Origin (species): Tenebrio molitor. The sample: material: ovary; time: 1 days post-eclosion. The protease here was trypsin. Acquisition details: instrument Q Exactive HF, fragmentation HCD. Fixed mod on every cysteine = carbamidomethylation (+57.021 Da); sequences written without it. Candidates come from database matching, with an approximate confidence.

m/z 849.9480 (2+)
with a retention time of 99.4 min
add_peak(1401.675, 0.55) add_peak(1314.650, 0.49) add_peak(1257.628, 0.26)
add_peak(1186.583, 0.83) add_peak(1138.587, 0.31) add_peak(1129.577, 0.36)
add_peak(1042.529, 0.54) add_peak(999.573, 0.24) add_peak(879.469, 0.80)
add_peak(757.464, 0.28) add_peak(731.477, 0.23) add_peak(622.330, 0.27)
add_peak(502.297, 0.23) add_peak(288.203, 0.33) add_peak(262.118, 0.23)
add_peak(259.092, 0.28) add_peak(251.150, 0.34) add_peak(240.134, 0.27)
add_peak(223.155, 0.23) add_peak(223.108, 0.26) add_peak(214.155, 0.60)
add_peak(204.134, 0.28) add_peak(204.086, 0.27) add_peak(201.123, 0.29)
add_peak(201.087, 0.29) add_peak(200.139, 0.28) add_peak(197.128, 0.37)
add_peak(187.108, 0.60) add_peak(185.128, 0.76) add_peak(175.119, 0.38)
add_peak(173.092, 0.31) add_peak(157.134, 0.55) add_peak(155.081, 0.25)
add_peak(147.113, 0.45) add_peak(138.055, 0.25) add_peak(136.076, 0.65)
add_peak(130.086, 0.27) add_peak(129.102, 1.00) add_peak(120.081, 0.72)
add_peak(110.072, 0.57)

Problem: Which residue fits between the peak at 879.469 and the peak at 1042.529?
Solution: The gap equals 163.060 and corresponds to tyrosine (Y), which has a residue mass of 163.063.

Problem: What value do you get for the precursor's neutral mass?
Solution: M = (m/z − 1.00728) × 2 = 1697.881 Da.

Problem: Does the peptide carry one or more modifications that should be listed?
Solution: No, none.

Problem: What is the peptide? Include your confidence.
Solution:
1. AILSGAGSYGSLYNLGR	99%

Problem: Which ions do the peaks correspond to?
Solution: 136.076 is imm Y; 157.134 is a2; 175.119 is y1; 185.128 is b2; 622.330 is y5; 879.469 is y8; 1042.529 is y9; 1129.577 is y10; 1186.583 is y11; 1257.628 is y12; 1314.650 is y13; 1401.675 is y14

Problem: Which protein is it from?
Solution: 56 kDa early-staged encapsulation-inducing protein (enp-2, Q9Y1W6), residues 282 to 298.